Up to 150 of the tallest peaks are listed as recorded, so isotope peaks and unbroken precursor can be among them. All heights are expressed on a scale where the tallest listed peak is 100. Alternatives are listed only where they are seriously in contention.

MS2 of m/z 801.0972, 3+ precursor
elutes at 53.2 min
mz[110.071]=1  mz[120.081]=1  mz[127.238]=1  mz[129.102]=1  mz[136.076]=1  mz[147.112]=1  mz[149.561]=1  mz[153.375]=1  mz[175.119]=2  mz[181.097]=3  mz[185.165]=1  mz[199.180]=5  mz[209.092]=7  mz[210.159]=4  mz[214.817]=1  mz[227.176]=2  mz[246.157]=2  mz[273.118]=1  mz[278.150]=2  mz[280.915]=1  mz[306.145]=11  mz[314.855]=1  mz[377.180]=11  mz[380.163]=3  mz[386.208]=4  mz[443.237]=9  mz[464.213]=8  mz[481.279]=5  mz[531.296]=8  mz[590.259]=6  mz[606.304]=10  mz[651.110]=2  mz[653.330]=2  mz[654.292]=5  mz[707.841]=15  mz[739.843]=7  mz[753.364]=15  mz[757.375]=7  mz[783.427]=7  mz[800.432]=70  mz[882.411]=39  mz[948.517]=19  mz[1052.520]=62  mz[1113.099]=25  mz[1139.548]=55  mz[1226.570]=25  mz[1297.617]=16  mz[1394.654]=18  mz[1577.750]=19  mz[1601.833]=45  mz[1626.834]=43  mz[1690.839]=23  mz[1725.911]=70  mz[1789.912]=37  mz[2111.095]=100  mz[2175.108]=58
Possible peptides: {"ILGGTGIVIVSTPEGLM[Oxidation]TDREAR": "90%"}
PTMs: oxidation on M17; Calculated mass: 2400.2683 Da; Mass error: +0.6 ppm; Explained intensity: 43%; Cleavages seen: 8 of 22; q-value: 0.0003; Species: Chlamydomonas reinhardtii; Observed mass: 2400.270 Da
Annotation: 2111.10 is y21-CH4SO+, 1725.91 is y16-CH4SO+, 2175.11 is y21+, 1626.83 is y15-CH4SO+, 1789.91 is y16+, 1690.84 is y15+, 1577.75 is y14+, 531.30 is y4+, 739.84 is y13++, 199.18 is a2+, 481.28 is b6-H2O+, 246.16 is y2+, 175.12 is y1+, 227.18 is b2+, 273.12 is internal GGTG

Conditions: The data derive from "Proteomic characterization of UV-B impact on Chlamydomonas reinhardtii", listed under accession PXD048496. Sample organism: Chlamydomonas reinhardtii. Peptides were produced with trypsin as the protease. Tandem mass spectra were obtained on Q Exactive HF.